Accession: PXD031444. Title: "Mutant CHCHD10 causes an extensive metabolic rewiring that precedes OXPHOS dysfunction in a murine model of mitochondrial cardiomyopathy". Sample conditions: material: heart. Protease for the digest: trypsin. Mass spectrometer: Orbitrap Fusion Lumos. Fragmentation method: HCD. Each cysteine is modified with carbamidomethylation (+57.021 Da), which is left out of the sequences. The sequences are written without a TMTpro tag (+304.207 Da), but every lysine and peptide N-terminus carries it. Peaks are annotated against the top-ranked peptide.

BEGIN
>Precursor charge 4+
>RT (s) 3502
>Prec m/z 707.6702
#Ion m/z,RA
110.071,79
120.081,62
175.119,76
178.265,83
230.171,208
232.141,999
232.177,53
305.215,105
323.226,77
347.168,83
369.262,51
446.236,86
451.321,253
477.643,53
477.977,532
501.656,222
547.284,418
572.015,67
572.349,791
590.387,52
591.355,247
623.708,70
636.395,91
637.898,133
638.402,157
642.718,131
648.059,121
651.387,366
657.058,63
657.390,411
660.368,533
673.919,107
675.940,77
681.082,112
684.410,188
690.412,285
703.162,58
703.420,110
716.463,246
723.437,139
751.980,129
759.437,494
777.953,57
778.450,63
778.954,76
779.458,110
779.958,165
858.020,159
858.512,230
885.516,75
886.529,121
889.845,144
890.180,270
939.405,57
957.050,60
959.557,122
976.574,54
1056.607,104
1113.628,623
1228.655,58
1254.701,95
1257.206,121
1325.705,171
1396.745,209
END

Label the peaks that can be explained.
175.12: y1 +R
232.14: y2 +G
347.17: y3 +D
446.24: y4 +V
547.28: y5 +T
660.37: y6 +L
759.44: y7 +V
858.51: y8 +V
959.56: y9 +T
1056.61: y10 +P
1113.63: y11 +G
1228.66: y12 +D
1325.71: y13 +P
1396.75: y14 +A
369.26: b1++ +K
716.46: b4++ +FKD
477.98: b4+++
751.98: b5++ +A
501.66: b5+++
858.02: b7++ +PD
572.35: b7+++
886.53: b8++ +G
591.36: b8+++
623.71: b9+++ +P
657.39: b10+++ +T
690.41: b11+++ +V
723.44: b12+++ +V
976.57: b10-H2O++
703.16: precursor-H2O++++
120.08: F immonium
305.22: whole tag

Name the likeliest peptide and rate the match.
KFKDAPDGPTVVLTVDGR (0.99)